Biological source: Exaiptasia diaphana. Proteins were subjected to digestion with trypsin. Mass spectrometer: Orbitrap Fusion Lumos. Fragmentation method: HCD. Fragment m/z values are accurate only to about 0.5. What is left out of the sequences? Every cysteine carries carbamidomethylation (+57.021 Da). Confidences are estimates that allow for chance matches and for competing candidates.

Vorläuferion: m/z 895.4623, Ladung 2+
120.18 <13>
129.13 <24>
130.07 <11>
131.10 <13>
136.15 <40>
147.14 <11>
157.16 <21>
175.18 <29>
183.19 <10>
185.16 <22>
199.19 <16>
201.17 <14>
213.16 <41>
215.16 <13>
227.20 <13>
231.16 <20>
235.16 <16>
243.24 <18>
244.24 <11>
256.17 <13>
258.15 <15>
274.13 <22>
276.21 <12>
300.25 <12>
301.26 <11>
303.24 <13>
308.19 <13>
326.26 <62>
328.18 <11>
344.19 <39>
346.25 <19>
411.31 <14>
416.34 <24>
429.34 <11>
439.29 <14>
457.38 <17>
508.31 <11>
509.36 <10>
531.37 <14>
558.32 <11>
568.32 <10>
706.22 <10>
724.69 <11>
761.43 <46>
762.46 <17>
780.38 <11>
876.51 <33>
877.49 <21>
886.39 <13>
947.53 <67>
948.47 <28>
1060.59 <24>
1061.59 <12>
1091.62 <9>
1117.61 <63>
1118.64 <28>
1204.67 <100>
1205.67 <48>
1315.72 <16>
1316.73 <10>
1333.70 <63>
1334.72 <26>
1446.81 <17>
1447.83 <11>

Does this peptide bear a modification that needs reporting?
Negative.

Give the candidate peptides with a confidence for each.
ETLLESGLADTEDIKR (0.99)

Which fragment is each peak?
175.18 → y1
303.24 → y2
416.34 → y3
531.37 → y4
761.43 → y6
876.51 → y7
947.53 → y8
1060.59 → y9
1117.61 → y10
1204.67 → y11
1333.70 → y12
1446.81 → y13
780.38 → y14(2+)
231.16 → b2
344.19 → b3
457.38 → b4
157.16 → y1-18
1315.72 → y12-18
213.16 → b2-18
326.26 → b3-18
439.29 → b4-18
568.32 → b5-18
429.34 → a4
558.32 → a5
886.39 → p-18(2+)
762.46 → y6+i
877.49 → y7+i
948.47 → y8+i
1061.59 → y9+i
1118.64 → y10+i
1205.67 → y11+i
1316.73 → y12-18+i
1334.72 → y12+i
1447.83 → y13+i

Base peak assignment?
m/z: 1204.67 | Ion: y11 | Description: the last 11 residues (SGLADTEDIKR), charge 1+